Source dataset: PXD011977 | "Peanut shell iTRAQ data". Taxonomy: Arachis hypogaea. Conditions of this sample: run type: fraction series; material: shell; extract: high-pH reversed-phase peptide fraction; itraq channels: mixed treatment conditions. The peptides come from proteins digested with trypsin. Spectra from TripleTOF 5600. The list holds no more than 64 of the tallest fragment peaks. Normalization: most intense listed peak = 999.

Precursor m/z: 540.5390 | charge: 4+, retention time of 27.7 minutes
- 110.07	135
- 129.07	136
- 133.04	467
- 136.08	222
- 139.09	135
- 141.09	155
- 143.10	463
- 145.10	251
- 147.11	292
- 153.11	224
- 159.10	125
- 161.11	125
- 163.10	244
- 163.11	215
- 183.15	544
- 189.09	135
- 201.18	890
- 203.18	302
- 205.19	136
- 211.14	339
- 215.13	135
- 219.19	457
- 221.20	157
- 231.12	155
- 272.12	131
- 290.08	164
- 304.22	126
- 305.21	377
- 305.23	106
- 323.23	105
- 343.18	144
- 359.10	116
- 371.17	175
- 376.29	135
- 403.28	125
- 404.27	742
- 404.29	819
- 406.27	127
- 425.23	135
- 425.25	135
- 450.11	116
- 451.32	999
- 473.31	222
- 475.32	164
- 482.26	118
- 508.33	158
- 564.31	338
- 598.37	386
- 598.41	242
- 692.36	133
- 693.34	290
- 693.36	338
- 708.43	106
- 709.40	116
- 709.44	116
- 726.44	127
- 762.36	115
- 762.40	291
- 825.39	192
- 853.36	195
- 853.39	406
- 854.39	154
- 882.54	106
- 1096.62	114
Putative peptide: (itraq8)-VC(cam)EC(cam)PLVDGVQFK(itraq8)
Confidence: 99%
Modifications: an iTRAQ 8-plex tag on the N-terminus, carbamidomethylation on C2, carbamidomethylation on C4 and an iTRAQ 8-plex tag on K13
Calculated monoisotopic mass: 2158.1376 Da
Precursor mass error: -5.0 ppm
Backbone bonds with an ion: 7 of 12
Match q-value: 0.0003
Order not fixed by the main ion series: V1-C2, P5-L6, V7-D8, G9-V10, Q11-F12
Peaks accounted for: 305.21 = intact tag, 376.29 = a1, 451.32 = y1, 564.31 = b2, 693.36 = b3, 708.43 = y3-H2O, 726.44 = y3, 825.39 = a4, 853.39 = b4, 882.54 = y5, 1096.62 = y7